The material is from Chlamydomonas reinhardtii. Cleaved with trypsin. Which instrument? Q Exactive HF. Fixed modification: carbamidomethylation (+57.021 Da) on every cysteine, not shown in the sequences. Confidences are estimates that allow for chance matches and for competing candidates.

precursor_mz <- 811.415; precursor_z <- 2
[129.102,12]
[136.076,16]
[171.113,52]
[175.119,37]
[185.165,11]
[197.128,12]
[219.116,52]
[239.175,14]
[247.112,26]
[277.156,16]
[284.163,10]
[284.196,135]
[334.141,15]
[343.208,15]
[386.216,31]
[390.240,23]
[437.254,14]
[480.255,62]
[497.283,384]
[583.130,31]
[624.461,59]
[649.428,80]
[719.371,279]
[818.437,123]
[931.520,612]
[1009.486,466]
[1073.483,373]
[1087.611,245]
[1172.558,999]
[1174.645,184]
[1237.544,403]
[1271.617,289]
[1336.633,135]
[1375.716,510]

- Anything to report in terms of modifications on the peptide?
  Yes, as follows: oxidation on M1.

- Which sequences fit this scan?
  M(ox)VSNSGVLVGTATVDR - 0.99

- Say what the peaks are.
  931.520 y9
1375.716 y14
719.371 y7
1087.611 y11
1174.645 y12
818.437 y8
219.116 a2
175.119 y1
247.112 b2
334.141 b3